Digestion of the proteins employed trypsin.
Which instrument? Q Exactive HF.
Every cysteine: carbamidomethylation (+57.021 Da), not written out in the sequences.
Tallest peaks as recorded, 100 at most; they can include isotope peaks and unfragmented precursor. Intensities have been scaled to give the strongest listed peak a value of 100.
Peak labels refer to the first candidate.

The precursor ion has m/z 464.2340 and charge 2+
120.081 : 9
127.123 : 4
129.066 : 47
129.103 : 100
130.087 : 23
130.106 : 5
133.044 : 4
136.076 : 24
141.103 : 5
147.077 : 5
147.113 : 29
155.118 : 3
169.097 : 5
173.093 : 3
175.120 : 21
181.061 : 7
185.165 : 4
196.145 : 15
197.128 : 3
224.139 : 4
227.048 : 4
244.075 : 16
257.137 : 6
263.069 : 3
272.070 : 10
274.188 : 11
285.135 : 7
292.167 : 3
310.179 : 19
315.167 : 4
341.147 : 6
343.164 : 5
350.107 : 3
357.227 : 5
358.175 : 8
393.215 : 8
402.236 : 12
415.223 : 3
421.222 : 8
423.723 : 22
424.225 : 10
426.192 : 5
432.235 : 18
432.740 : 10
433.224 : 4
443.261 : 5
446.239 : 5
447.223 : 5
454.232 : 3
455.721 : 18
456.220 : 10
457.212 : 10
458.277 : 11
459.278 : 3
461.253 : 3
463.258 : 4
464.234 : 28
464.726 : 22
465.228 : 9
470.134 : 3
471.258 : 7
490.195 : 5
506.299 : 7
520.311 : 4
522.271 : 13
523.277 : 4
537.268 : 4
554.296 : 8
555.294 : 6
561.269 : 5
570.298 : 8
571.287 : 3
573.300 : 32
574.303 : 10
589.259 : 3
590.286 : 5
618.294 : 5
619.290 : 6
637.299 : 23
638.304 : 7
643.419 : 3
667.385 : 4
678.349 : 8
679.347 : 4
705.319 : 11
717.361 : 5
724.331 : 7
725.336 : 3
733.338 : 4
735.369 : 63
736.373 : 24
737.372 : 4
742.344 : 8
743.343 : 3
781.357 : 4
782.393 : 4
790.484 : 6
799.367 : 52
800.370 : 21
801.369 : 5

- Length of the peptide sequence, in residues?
  The peptide is 8 residues long.

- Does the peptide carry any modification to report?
  Affirmative: oxidation on M6.

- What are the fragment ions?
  {"129.103": "y1-H2O", "735.369": "y7-CH4SO", "799.367": "y7", "147.113": "y1", "464.234": "precursor(2+)", "136.076": "imm Y", "736.373": "y7-CH4SO+i", "130.087": "y1-NH3", "800.370": "y7+i", "310.179": "y2", "432.235": "precursor-CH4SO(2+)", "455.721": "precursor-NH3(2+)", "457.212": "y3", "456.220": "precursor-NH3(2+)+i", "432.740": "precursor-CH4SO(2+)+i", "678.349": "y6-CH4SO", "393.215": "y3-CH4SO", "358.175": "b4", "742.344": "y6", "554.296": "b6-CH4SO", "570.298": "y4", "471.258": "b5", "724.331": "y6-H2O", "506.299": "y4-CH4SO", "341.147": "b4-NH3", "555.294": "b6-CH4SO+i", "443.261": "a5", "169.097": "b2-NH3", "130.106": "y1-H2O+i", "801.369": "y7+2i", "717.361": "b7-CH4SO", "343.164": "y5(2+)", "618.294": "b6", "781.357": "b7", "737.372": "y7-CH4SO+2i", "679.347": "y6-CH4SO+i", "454.232": "b5-NH3", "292.167": "y2-H2O", "725.336": "y6-H2O+i", "743.343": "y6+i"}

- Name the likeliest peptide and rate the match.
  KGGDIM(ox)YK, 99%